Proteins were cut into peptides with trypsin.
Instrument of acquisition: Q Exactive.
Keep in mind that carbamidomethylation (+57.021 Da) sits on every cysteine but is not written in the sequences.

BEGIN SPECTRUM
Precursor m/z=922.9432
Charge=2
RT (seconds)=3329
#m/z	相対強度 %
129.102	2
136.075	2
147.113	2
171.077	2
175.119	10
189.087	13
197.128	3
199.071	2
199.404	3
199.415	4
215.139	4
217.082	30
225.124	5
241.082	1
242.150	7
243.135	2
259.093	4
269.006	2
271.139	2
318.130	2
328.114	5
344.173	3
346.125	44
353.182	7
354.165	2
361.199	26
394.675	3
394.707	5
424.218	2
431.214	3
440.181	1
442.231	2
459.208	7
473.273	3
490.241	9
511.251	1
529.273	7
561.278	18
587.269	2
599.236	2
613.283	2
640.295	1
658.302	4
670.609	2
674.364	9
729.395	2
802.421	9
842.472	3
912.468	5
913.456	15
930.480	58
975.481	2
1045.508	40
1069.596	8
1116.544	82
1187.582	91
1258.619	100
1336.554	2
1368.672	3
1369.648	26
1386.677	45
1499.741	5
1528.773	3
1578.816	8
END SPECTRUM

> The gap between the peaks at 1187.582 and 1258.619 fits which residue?
The step is 71.037; alanine (A) has residue mass 71.037 and matches it.

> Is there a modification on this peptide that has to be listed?
No.

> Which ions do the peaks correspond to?
1258.619 = y11+, 1187.582 = y10+, 1116.544 = y9+, 930.480 = y7+, 1386.677 = y12+, 346.125 = b3+, 1045.508 = y8+, 217.082 = b2+, 1369.648 = y12-NH3+, 361.199 = y2+, 561.278 = y4+, 913.456 = y7-NH3+, 189.087 = a2+, 175.119 = y1+, 490.241 = y3+, 674.364 = y5+, 802.421 = y6+, 459.208 = b4+, 242.150 = internal IQ, 328.114 = b3-H2O+, 912.468 = y7-H2O+, 225.124 = internal EI-H2O, 658.302 = b6+, 215.139 = internal EI-CO, 259.093 = internal EE, 431.214 = a4+, 1368.672 = y12-H2O+, 344.173 = y2-NH3+, 271.139 = internal QAA, 243.135 = internal EI, 442.231 = internal EIQA, 587.269 = b5+, 318.130 = a3+, 199.071 = b2-H2O+, 241.082 = internal EE-H2O, 640.295 = b6-H2O+

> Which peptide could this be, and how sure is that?
SEEIQAAADQQLAEWR, probability 99%

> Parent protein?
Capsule assembly Wzi family protein (FUT82_06635, A0A0B7GV32, Treponema phagedenis), residues 531 to 546.

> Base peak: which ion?
mz=1258.619; ion=y11+; description=the last 11 residues (AAADQQLAEWR), charge 1+

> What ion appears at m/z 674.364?
That's y5+ at m/z 674.364, in other words the last 5 residues (LAEWR), charge 1+.

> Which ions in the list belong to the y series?
y1, y2, y3, y4, y5, y6, y7, y8, y9, y10, y11 and y12.